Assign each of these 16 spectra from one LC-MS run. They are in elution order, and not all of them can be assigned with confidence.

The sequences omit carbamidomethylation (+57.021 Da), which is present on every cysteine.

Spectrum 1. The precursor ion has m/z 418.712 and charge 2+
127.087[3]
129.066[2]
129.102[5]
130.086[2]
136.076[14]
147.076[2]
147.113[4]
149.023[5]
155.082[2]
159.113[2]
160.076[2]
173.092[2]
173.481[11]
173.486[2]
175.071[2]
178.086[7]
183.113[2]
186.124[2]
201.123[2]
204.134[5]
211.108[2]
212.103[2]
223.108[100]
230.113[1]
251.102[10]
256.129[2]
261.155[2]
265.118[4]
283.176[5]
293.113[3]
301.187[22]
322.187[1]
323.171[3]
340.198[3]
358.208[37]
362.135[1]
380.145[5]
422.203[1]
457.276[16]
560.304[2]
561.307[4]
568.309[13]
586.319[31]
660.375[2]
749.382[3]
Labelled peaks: 147.113 is y1+ +K, 204.134 is y2+ +G, 301.187 is y3+ +P, 358.208 is y4+ +G, 457.276 is y5+ +V, 586.319 is y6+ +E, 749.382 is y7+ +Y, 251.102 is b2+ +SY, 380.145 is b3+ +E, 129.102 is y1-H2O+, 130.086 is y1-NH3+, 186.124 is y2-H2O+, 283.176 is y3-H2O+, 340.198 is y4-H2O+, 568.309 is y6-H2O+, 362.135 is b3-H2O+, 223.108 is a2+, 127.087 is int. GP-CO, 155.082 is int. GP, 212.103 is int. GPG, 265.118 is int. YE-CO, 293.113 is int. YE, 136.076 is imm Y
Potential peptides:
* SYEVGPGK (0.99)

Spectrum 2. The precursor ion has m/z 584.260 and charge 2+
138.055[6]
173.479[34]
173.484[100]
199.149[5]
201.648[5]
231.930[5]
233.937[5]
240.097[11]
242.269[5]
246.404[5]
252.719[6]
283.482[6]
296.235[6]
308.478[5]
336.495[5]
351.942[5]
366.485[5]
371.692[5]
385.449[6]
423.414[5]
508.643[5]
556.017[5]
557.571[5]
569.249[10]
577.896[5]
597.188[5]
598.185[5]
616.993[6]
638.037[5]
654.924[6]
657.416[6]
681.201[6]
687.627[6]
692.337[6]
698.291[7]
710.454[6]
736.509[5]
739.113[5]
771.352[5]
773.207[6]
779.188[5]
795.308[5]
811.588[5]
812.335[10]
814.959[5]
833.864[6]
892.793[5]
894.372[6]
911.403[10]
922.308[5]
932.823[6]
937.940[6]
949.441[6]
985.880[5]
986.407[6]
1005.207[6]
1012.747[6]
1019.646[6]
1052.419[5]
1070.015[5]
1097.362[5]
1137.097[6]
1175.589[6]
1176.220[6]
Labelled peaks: 692.337 is y6+, 949.441 is y8+ +EQ
Potential peptides:
* AM(ox)EQAM(ox)DALR (0.60)
* something else (0.40)

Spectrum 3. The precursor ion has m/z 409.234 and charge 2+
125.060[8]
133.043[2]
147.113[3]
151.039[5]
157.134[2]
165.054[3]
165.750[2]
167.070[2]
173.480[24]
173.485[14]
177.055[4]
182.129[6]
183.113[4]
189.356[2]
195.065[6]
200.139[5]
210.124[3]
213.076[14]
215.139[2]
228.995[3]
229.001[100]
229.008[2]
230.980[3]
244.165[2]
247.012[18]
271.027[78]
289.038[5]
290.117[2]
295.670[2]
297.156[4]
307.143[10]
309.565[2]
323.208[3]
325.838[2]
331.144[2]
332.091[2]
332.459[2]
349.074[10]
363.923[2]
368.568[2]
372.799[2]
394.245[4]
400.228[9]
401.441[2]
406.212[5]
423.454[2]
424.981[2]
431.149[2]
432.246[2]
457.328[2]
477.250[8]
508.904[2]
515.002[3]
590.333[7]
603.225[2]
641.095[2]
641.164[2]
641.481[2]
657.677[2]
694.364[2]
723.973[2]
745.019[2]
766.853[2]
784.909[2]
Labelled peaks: 147.113 is y1+ +K, 307.143 is y2+ +C, 406.212 is y3+ +V, 477.250 is y4+ +A, 590.333 is y5+ +I, 295.670 is y5++, 290.117 is y2-NH3+, 210.124 is b2-H2O+, 323.208 is b3-H2O+, 394.245 is b4-H2O+, 200.139 is a2+, 400.228 is prec-H2O++, 133.043 is imm C(cam)
Potential peptides:
* QVIAVCK (0.90)

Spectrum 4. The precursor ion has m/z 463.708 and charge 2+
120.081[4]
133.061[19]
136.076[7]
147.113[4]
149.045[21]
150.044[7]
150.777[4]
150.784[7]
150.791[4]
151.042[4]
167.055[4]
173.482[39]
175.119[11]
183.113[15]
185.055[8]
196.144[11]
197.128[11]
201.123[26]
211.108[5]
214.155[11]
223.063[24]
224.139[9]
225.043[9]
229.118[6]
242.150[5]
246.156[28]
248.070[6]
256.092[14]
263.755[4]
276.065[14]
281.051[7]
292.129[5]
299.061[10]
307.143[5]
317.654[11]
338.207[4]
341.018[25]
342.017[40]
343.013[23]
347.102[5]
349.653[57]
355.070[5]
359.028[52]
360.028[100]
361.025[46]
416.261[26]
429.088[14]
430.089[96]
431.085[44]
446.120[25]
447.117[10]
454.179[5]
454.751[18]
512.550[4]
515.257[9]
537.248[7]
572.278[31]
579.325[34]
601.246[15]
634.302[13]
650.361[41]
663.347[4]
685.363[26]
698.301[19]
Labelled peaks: 147.113 is y1+ +K, 307.143 is y2+ +C, 454.179 is y3+ +M(ox), 601.246 is y4+ +F, 698.301 is y5+ +P, 349.653 is y5++, 229.118 is b2+ +EV, 537.248 is y4-CH4SO+, 634.302 is y5-CH4SO+, 317.654 is y5-CH4SO++, 211.108 is b2-H2O+, 201.123 is a2+, 120.081 is imm F
Potential peptides:
* EVPFM(ox)CK (0.90)
Another precursor seems to contribute: DCAYGLAR, 2+, precursor 463.21. Ions: 175.119 is y1+, 246.156 is y2+, 276.065 is b2+, 347.102 is b3+, 416.261 is y4+, 579.325 is y5+, 650.361 is y6+

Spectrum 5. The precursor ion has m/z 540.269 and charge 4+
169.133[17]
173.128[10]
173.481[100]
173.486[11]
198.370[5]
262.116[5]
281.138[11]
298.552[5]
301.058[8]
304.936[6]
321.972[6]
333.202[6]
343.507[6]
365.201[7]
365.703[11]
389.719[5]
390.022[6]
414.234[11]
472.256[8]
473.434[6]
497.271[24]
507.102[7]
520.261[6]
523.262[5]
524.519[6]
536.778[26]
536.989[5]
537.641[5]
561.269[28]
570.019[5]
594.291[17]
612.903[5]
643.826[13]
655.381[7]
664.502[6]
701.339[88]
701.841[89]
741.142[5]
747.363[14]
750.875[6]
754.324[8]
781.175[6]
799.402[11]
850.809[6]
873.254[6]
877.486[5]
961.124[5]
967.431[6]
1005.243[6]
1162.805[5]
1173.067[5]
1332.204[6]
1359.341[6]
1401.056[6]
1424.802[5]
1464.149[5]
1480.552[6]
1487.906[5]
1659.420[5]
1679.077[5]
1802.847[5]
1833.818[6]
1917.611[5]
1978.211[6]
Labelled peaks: 472.256 is y8++, 536.778 is y9++ +E, 594.291 is y10++ +D, 643.826 is y11++ +V, 701.339 is y12++ +D, 750.875 is y13++ +V, 799.402 is y14++ +P, 414.234 is b4+, 561.269 is b5+ +M(ox), 281.138 is b5++, 497.271 is b5-CH4SO+, 701.841 is y12++ isotope
Potential peptides:
* KLDGM(ox)PVDVDEREQANVAR (0.90)

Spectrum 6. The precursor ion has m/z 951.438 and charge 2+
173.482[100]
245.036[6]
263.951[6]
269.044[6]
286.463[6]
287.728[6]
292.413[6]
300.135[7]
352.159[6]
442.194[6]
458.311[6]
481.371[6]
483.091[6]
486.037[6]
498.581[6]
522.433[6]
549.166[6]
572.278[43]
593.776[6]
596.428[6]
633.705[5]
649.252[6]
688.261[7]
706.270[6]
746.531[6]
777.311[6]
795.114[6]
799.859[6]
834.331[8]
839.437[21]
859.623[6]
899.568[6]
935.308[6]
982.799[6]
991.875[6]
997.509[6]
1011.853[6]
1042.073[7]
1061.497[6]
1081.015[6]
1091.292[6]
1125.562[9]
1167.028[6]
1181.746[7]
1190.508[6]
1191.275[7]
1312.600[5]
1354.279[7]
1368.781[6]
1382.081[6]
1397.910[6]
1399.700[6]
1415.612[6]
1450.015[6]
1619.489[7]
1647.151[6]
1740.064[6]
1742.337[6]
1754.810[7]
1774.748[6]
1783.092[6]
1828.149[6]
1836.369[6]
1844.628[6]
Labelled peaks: 572.278 is y5+, 839.437 is y8+ +PAV, 997.509 is y10+ +SA, 1125.562 is y12+ +GA, 649.252 is b6+, 706.270 is b7+ +G, 777.311 is b8+ +A, 834.331 is b9+ +G, 799.859 is y17-H2O++, 688.261 is b7-H2O+, 1312.600 is b15-H2O+
Potential peptides:
* (ac)-ATAM(ox)DTGAGASAPAVPQGDR (0.90)

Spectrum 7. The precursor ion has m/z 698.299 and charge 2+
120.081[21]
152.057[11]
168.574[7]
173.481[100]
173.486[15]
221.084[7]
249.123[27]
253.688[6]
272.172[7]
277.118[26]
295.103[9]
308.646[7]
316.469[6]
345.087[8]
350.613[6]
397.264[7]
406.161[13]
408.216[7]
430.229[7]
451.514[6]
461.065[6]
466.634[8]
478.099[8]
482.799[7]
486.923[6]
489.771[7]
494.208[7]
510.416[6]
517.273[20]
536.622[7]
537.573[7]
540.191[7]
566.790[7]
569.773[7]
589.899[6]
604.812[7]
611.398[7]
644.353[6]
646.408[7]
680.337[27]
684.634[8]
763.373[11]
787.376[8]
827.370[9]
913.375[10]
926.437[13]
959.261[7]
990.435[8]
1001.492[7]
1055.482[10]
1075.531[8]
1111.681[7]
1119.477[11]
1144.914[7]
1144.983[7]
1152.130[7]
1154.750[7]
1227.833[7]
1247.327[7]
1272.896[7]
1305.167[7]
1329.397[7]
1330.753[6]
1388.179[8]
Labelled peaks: 272.172 is y2+ +PR, 517.273 is y5+ +GTS, 680.337 is y6+ +Y, 827.370 is y7+ +M(ox), 990.435 is y8+ +Y, 1119.477 is y9+ +E, 277.118 is b2+ +FE, 406.161 is b3+ +E, 763.373 is y7-CH4SO+, 926.437 is y8-CH4SO+, 1055.482 is y9-CH4SO+, 249.123 is a2+, 120.081 is imm F
Potential peptides:
* FEEYM(ox)YGTSPR (0.99)

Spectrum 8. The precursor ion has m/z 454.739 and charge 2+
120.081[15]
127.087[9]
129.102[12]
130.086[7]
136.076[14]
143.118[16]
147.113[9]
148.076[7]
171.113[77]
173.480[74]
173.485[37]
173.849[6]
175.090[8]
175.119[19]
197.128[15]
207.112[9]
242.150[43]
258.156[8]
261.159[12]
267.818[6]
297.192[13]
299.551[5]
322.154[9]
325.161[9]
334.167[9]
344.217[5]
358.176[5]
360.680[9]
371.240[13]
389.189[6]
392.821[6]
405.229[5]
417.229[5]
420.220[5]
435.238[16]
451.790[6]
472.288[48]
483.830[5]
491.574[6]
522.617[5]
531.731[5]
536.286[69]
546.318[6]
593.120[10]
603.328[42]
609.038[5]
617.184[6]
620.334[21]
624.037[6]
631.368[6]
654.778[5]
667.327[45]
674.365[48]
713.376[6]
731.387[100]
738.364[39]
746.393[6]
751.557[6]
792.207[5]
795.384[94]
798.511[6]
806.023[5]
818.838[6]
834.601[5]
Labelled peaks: 175.119 is y1+ +R, 322.154 is y2+ +M(ox), 435.238 is y3+ +L, 536.286 is y4+ +T, 667.327 is y5+ +M, 334.167 is y5++, 738.364 is y6+ +A, 795.384 is y7+ +G, 171.113 is b2+ +LG, 242.150 is b3+ +A, 258.156 is y2-CH4SO+, 371.240 is y3-CH4SO+, 417.229 is y3-H2O+, 472.288 is y4-CH4SO+, 603.328 is y5-CH4SO+, 325.161 is y5-H2O++, 674.365 is y6-CH4SO+, 360.680 is y6-H2O++, 731.387 is y7-CH4SO+, 389.189 is y7-H2O++, 143.118 is a2+
Potential peptides:
* LGAMTLM(ox)R (0.99)

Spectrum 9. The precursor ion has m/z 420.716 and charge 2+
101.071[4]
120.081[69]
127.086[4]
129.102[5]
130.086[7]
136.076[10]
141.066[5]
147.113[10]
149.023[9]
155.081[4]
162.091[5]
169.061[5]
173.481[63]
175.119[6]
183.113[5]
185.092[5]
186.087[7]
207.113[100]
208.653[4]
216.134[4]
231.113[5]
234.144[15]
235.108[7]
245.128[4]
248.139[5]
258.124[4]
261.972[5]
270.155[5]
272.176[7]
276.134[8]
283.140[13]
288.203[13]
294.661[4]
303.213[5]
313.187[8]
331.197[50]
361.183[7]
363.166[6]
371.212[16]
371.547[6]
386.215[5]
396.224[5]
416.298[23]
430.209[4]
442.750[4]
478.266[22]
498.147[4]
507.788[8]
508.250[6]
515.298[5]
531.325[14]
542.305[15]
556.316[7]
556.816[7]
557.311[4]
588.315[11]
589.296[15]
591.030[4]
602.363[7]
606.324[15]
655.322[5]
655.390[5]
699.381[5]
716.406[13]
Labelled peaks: 147.113 is y1+ +K, 234.144 is y2+ +S, 331.197 is y3+ +P, 478.266 is y4+ +F, 606.324 is y5+ +Q, 235.108 is b2+ +SF, 363.166 is b3+ +Q, 129.102 is y1-H2O+, 130.086 is y1-NH3+, 216.134 is y2-H2O+, 313.187 is y3-H2O+, 588.315 is y5-H2O+, 589.296 is y5-NH3+, 294.661 is y5-H2O++, 207.113 is a2+, 185.092 is int. PS, 245.128 is int. FP, 248.139 is int. FQ-CO, 276.134 is int. FQ, 101.071 is imm Q, 120.081 is imm F
Potential peptides:
* SFQFPSK (0.99)

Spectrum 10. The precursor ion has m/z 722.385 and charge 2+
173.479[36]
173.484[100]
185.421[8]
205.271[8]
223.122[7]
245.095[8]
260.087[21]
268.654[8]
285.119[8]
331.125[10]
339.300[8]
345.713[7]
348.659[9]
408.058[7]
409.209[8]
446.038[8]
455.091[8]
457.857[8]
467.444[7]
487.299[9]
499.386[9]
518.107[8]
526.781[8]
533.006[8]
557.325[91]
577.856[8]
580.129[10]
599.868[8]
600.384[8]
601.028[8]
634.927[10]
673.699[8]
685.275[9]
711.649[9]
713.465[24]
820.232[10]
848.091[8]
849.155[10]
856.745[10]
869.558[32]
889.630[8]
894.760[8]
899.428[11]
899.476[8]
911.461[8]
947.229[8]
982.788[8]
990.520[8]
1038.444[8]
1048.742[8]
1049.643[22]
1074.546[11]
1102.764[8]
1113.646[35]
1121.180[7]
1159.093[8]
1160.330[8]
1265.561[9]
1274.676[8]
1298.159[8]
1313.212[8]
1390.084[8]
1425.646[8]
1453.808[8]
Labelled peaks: 487.299 is y5+, 600.384 is y6+ +L, 713.465 is y7+ +L, 869.558 is y9+ +GV, 1113.646 is y11+ +PM(ox), 557.325 is y11++, 260.087 is b3+ +SDG, 331.125 is b4+ +A, 1049.643 is y11-CH4SO+
Potential peptides:
* SDGAPM(ox)GVLLAAAVR (0.90)

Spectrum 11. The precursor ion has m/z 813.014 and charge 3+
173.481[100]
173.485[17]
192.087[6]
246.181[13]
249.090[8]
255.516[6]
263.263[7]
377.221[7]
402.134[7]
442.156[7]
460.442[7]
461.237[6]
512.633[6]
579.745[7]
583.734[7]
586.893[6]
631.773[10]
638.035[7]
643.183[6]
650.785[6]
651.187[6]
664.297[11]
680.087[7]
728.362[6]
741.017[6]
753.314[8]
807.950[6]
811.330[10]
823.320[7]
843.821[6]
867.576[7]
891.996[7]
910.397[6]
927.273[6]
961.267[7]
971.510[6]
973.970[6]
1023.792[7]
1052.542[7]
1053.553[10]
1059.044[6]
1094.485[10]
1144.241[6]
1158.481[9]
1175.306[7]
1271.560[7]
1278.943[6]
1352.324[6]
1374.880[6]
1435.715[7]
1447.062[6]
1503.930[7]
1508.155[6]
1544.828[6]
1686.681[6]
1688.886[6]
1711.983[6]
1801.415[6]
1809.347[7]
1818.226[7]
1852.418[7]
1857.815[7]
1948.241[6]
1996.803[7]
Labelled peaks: 246.181 is y2+ +VK, 377.221 is y3+ +M, 664.297 is y6+ +GDD, 811.330 is y7+ +M(ox), 910.397 is y8+ +V, 1158.481 is y10+ +TM(ox), 579.745 is y10++, 1271.560 is y11+ +L, 1094.485 is y10-CH4SO+, 1996.803 is b19-CH4SO+
Potential peptides:
* CTDQSTSIDASLTM(ox)VM(ox)GDDMVK (0.90)

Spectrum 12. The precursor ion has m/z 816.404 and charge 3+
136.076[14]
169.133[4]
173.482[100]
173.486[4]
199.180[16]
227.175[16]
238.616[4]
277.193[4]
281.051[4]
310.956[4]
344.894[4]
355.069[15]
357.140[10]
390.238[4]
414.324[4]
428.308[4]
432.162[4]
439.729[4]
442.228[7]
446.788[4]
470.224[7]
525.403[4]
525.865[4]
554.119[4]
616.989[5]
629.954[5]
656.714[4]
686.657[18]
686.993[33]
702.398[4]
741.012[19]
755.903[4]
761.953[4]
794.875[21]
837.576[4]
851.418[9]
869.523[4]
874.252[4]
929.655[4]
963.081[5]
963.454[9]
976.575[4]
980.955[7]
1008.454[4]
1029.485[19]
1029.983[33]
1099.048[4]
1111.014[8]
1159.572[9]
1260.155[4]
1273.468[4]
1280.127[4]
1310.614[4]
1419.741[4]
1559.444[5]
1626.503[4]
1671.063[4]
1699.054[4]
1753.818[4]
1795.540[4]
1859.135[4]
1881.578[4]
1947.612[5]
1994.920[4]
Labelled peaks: 963.454 is y7+, 1159.572 is y9+ +PV, 794.875 is y13++, 851.418 is y14++ +L, 980.955 is y17++ +GSD, 1029.485 is y18++ +P, 686.657 is y18+++, 1111.014 is y19++ +Y, 741.012 is y19+++, 227.175 is b2+ +IL, 390.238 is b3+ +Y, 199.180 is a2+, 357.140 is int. PGSD, 470.224 is int. PGSDL, 136.076 is imm Y, 686.993 is y18+++ isotope, 1029.983 is y18++ isotope
Potential peptides:
* ILYPGSDLPTACPVTEDKEWR (0.90)

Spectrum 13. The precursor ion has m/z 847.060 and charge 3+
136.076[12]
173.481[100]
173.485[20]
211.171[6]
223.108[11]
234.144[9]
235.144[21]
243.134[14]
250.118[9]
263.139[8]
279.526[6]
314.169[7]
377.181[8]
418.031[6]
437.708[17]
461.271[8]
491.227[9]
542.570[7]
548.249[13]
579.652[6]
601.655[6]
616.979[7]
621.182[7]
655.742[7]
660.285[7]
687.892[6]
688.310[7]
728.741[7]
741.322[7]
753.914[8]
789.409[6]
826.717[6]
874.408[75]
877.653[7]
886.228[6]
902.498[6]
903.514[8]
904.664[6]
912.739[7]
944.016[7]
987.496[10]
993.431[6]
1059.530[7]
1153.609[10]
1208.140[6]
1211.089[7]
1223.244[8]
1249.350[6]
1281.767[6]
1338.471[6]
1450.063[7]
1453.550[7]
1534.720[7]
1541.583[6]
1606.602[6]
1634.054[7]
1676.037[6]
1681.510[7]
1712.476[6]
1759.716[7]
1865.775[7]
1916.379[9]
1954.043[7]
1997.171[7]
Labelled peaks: 234.144 is y2+ +SK, 491.227 is y4+ +PC, 548.249 is y5+ +G, 874.408 is y8+ +PTQ, 437.708 is y8++, 987.496 is y9+ +L, 223.108 is a2+, 314.169 is int. ALE, 136.076 is imm Y
Potential peptides:
* SYADDLNSASSGALEALPTQGPCSK (0.60)
* something else (0.40)

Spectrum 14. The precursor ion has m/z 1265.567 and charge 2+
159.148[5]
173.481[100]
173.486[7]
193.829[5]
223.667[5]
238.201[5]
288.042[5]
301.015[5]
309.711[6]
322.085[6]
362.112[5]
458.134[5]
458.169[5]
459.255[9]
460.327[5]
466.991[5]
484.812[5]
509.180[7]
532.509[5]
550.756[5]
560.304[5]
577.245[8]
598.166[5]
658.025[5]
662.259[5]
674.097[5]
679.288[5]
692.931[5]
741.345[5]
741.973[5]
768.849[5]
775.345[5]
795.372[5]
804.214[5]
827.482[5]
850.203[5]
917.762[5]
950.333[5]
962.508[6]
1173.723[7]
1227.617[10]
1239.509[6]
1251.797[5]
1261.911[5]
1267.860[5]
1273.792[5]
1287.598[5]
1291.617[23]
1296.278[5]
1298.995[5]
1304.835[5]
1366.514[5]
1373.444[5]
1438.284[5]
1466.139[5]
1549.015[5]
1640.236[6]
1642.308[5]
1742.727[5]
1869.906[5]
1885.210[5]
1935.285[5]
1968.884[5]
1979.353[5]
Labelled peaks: 459.255 is y5+, 560.304 is y6+ +T, 1291.617 is y13+, 679.288 is b6+, 1239.509 is b11+, 1227.617 is y13-CH4SO+, 662.259 is b6-NH3+, 775.345 is b7-NH3+
Potential peptides:
* GLCSNFLCDATPGTEISM(ox)TGPTGK (0.60)
* something else (0.40)

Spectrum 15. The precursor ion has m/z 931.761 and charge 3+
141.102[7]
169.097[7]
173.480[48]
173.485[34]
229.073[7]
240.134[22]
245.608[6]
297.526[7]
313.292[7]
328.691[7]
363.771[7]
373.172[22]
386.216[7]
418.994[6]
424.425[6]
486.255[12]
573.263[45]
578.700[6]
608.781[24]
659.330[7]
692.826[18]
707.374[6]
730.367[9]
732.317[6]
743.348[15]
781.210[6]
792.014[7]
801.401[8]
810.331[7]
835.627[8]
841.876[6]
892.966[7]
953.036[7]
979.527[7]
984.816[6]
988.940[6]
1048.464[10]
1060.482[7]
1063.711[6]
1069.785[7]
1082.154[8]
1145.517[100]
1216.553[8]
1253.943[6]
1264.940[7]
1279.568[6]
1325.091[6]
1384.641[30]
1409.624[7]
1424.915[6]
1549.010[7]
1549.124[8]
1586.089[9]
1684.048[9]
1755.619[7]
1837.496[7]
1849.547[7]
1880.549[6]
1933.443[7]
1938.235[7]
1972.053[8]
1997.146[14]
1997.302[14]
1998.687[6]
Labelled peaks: 386.216 is y4+, 659.330 is y6+ +CL, 730.367 is y7+ +A, 801.401 is y8+ +A, 1048.464 is y10+ +SC, 1145.517 is y11+ +P, 573.263 is y11++, 1216.553 is y12+ +A, 608.781 is y12++, 1384.641 is y14+ +PA, 692.826 is y14++, 743.348 is y15++ +T, 373.172 is b4+, 486.255 is b5+ +I, 1409.624 is b13+, 141.102 is int. PA-CO, 169.097 is int. PA, 240.134 is int. PAA
Potential peptides:
* TAAEIFEESGCITPAAPSCAACLGGPR (0.90)

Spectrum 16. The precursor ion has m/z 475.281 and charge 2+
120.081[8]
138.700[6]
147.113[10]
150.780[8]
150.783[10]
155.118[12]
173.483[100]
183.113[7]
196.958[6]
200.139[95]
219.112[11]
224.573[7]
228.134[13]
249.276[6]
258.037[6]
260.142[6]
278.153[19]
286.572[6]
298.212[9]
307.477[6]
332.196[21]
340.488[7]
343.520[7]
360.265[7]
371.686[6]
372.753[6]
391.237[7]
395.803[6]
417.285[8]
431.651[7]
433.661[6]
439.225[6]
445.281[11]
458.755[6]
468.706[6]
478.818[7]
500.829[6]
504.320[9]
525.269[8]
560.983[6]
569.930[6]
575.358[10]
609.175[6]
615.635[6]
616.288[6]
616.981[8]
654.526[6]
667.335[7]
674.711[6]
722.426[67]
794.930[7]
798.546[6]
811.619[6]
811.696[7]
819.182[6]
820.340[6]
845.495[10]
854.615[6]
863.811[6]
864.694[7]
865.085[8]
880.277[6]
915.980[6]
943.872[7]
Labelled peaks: 147.113 is y1+ +K, 278.153 is y2+ +M, 391.237 is y3+ +I, 504.320 is y4+ +I, 575.358 is y5+ +A, 722.426 is y6+ +F, 228.134 is b2+ +NI, 260.142 is y2-H2O+, 200.139 is a2+, 298.212 is int. AII, 332.196 is int. IFA, 445.281 is int. IFAI, 120.081 is imm F
Potential peptides:
* NIFAIIMK (0.99)

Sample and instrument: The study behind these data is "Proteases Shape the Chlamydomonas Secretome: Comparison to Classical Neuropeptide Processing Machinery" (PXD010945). Sample from Chlamydomonas reinhardtii. Recorded for this sample: material: soluble secretome of mating gametes; extract: SDS-PAGE gel slice, tryptic digest. The peptides come from proteins digested with trypsin. Instrument: Orbitrap Fusion (fragmentation by HCD).